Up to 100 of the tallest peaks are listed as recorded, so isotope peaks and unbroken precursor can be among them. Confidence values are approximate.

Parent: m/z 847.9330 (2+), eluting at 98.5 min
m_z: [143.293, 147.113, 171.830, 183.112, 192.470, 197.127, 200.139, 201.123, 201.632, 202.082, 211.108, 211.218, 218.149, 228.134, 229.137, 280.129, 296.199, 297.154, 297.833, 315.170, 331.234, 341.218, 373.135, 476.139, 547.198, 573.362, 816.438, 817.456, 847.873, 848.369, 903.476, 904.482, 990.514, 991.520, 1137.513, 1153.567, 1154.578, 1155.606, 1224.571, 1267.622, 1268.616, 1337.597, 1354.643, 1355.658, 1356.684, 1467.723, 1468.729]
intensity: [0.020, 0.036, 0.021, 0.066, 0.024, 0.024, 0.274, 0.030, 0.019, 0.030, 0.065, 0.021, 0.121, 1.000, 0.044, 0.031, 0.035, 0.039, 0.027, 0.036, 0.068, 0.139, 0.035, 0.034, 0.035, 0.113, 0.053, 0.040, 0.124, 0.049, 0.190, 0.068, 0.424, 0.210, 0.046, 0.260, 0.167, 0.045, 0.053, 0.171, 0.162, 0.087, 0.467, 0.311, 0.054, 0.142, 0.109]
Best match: INISNYSSNEELLAK
Confidence in the match: confident, 99%
Molecular formula: C73H119N19O27 | Precursor error: -0.5 ppm | Matched intensity: 83% | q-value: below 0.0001 | Residues the ladder does not order: I1-N2, N9-E10, E11-L12
Peaks accounted for: 228.13 b2, 1354.64 y12, 990.51 y9, 1355.66 y12 iso1, 200.14 a2, 1153.57 y10, 991.52 y9 iso1, 903.48 y8, 1267.62 y11, 1154.58 y10 iso1, 1268.62 y11 iso1, 1467.72 y13, 341.22 b3, 218.15 y2, 573.36 y5, 1468.73 y13 iso1, 904.48 y8 iso1, 331.23 y3, 211.11 b2-NH3, 816.44 y7, 229.14 b2 iso1, 147.11 y1, 373.14 internal-NEE, 202.08 internal-SN, 201.12 y2-NH3

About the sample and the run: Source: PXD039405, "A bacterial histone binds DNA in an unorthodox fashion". Sample details: organism: Bdellovibrio bacteriovorus; material: cells; extract: whole cell extract; method: Q Exactive, HCD, 120 min gradient. The digesting enzyme was trypsin. MS2 fragmentation method: HCD.